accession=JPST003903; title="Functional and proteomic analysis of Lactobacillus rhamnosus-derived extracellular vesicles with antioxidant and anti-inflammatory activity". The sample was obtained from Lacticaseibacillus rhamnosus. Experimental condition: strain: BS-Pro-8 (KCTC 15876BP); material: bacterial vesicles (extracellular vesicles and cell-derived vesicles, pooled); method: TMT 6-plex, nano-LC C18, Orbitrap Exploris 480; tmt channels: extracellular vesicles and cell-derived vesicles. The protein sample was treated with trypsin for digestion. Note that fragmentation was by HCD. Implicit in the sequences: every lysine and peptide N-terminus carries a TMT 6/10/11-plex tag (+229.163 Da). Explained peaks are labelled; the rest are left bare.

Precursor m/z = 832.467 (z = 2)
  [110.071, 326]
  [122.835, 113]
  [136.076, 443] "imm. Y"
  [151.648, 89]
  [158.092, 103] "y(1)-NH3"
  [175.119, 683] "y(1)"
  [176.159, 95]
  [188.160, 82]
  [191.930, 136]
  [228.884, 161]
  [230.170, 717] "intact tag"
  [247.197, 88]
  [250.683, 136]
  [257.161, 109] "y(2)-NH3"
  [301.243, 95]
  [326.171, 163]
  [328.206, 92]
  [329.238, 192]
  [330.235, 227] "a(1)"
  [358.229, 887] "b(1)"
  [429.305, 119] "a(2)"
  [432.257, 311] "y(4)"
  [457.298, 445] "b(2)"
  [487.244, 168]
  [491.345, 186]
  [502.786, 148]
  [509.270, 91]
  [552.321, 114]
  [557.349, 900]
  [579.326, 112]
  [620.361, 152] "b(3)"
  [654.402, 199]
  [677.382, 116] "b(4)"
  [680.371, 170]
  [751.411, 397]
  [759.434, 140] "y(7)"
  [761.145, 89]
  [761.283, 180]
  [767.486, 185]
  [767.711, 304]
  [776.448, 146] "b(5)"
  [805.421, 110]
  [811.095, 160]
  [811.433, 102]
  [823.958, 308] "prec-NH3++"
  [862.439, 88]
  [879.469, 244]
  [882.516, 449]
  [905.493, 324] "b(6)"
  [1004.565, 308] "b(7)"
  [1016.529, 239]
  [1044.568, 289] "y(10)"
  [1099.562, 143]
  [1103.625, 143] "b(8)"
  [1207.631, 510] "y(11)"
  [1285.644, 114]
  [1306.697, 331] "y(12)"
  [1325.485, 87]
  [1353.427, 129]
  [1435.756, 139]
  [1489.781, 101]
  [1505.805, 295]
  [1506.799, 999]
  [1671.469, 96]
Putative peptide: QVYGVEVVESAVR (prob. 99%)
Elemental formula: C71[13C]4H123N18[15N]O23 | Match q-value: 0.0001 | Observed mass: 1662.919 Da